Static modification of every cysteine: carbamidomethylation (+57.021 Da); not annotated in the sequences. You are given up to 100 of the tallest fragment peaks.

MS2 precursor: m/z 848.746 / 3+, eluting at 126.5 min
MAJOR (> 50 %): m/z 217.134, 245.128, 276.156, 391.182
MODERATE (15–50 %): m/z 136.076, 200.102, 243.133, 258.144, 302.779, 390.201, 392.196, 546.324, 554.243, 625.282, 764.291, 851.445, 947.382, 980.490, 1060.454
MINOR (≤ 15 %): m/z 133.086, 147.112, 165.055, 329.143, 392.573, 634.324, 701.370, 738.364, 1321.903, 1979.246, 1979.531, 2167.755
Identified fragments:
m/z 136.08: immonium Y
m/z 147.11: y1
m/z 217.13: int. PF-CO
m/z 243.13: int. LE
m/z 245.13: int. PF
m/z 258.14: y2-H2O
m/z 276.16: y2
m/z 390.20: int. FLE
m/z 391.18: y3
m/z 392.20: int. PFF
m/z 554.24: y4
m/z 625.28: y5
m/z 634.32: int. PFFLE
m/z 738.36: y6
m/z 851.45: y7
m/z 947.38: b9
m/z 980.49: y8
m/z 1060.45: b10
Call: VGSECVAEDIPFFLEILAYDEK - strong
Modifications: only the fixed ones
Chemical formula: C116H174N24O38S
Monoisotopic mass: 2543.2142 Da
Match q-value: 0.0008
Neutral mass: 2543.216 Da
Stretches of unproven order: V1-D9, P11-L14

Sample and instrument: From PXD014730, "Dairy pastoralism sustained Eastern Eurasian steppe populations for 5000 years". Conditions of this sample: organism: Homo sapiens (ancient); material: dental calculus; extract: demineralized, SP3 protein extraction. Peptides were produced with trypsin as the protease. Data were collected on Q Exactive.